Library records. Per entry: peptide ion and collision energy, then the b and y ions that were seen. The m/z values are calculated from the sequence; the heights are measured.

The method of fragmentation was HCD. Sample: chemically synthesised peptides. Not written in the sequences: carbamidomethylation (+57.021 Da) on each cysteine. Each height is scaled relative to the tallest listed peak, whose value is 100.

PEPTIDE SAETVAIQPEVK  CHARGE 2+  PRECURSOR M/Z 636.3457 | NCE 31
147.113 15 y1
159.076 35 b2
246.181 14 y2
288.119 22 b3
389.167 17 b4
472.277 83 y4
488.235 7 b5
559.272 8 b6
600.335 17 y5
672.356 3 b7
713.419 35 y6
784.456 100 y7
883.525 35 y8
984.572 29 y9
1113.615 8 y10

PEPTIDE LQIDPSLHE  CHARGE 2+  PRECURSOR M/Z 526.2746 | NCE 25
242.150 100 b2
285.119 11 y2
291.648 3 y5^2
349.161 2 y6^2
355.234 9 b3
398.203 2 y3
452.748 2 b8^2
469.733 11 y8^2
470.261 8 b4
485.235 2 y4
582.288 50 y5
697.315 27 y6
810.399 73 y7
938.458 2 y8

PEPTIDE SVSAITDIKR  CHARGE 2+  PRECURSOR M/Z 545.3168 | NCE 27
175.119 7 y1
187.108 37 b2
274.140 11 b3
345.177 4 b4
373.232 69 y6^2
408.751 13 y7^2
416.298 39 y3
452.267 35 y8^2
458.261 3 b5
501.801 2 y9^2
531.325 38 y4
632.373 77 y5
745.457 100 y6
816.494 8 y7
903.526 43 y8

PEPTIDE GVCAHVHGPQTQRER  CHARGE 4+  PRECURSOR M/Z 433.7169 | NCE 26
157.097 5 b2
175.119 1 y1
370.192 2 y9^3
448.901 13 y11^3
457.744 2 y7^2
472.580 12 y12^3
486.254 11 y8^2
519.916 5 b14^3
525.923 100 y13^3
554.784 18 y9^2
604.318 10 y10^2
672.848 6 y11^2

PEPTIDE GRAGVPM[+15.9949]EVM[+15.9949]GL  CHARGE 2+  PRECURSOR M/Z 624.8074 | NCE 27
132.102 2 y1
189.123 8 y2
214.130 2 b2
336.159 42 y3
342.188 2 b4
343.176 2 b7^2
407.697 13 b8^2
435.227 6 y4
441.257 100 b5
457.232 21 b9^2
530.749 43 b10^2
538.310 3 b6
559.260 15 b11^2
564.270 1 y5
685.345 8 b7
808.358 46 y7
814.388 19 b8
913.456 41 b9
1060.491 7 b10
1117.513 2 b11

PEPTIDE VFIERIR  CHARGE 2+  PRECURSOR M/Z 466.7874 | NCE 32
175.119 68 y1
247.144 65 b2
287.177 1 y4^2
288.203 14 y2
343.719 22 y5^2
360.228 5 b3
417.253 100 y6^2
444.304 15 y3
489.271 2 b4
573.347 28 y4
645.372 46 b5
686.431 56 y5
758.456 15 b6
833.499 28 y6

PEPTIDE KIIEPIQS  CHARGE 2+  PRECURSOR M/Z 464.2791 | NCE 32
106.050 35 y1
234.108 35 y2
242.186 5 b2
291.186 5 b5^2
355.270 18 b3
444.245 9 y4
484.313 100 b4
581.366 94 b5
694.450 71 b6
822.508 5 b7

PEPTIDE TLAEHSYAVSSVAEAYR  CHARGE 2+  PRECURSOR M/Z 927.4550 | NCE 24
175.119 17 y1
409.219 33 y3
552.278 83 b5
609.299 33 y5
639.310 67 b6
720.349 100 y13^2
784.871 33 y14^2
795.400 33 y7
802.373 33 b7
820.389 83 y15^2
873.410 50 b8
882.432 100 y8
972.479 67 b9
981.500 67 y9
1052.537 67 y10
1215.600 67 y11
1302.632 100 y12
1439.691 17 y13

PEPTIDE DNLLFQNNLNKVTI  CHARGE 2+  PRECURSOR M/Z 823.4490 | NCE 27
132.102 4 y1
230.077 58 b2
233.150 73 y2
332.218 5 y3
343.161 100 b3
456.245 47 b4
460.313 9 y4
574.356 9 y5
595.830 1 y10^2
603.314 17 b5
657.844 13 b11^2
687.440 3 y6
707.378 4 b12^2
731.372 10 b6
757.902 27 b13^2
801.483 4 y7
845.415 4 b7
915.526 9 y8
959.458 5 b8
1043.584 12 y9
1072.542 10 b9
1186.585 6 b10
1190.653 22 y10
1303.737 5 y11
1314.680 3 b11
1413.749 13 b12